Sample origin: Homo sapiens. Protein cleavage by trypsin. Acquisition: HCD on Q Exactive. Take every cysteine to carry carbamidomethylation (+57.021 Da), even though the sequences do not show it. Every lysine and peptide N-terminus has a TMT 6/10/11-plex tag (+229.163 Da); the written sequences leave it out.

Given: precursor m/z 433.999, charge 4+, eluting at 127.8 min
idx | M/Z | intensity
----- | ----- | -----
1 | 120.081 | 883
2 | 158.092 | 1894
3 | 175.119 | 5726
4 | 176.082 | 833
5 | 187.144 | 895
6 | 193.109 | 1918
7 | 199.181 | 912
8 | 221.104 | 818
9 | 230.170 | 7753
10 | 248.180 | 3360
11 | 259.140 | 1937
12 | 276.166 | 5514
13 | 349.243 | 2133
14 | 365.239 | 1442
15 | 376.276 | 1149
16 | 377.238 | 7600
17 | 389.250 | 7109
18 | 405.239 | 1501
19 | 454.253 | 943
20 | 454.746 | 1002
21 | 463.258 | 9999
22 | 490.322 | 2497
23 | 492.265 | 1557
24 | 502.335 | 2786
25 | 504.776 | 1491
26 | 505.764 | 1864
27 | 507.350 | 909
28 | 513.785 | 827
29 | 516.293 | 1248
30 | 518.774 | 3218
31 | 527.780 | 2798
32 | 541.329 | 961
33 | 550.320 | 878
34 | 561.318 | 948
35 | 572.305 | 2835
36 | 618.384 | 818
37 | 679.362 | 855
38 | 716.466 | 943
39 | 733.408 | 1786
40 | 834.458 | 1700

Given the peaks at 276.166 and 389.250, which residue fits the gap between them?
The observed gap, 113.084, agrees with the residue mass of leucine or isoleucine (L/I), 113.084.

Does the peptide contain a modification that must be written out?
Yes, the peptide is modified: oxidation on M5.

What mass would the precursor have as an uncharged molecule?
The m/z less the proton mass (1.00728), all multiplied by 4, is 1731.967 Da.

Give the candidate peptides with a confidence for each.
FLQDM[Oxidation]HTLLLTR
Reliability: 0.90

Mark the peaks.
  120.081 imm. F
  158.092 y1-NH3
  175.119 y1
  230.170 whole tag
  259.140 y2-NH3
  276.166 y2
  349.243 a1
  377.238 b1
  389.250 y3
  490.322 b2
  492.265 y8-NH3++
  502.335 y4
  618.384 b3
  716.466 y6
  733.408 b4

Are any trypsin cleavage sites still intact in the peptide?
No missed sites.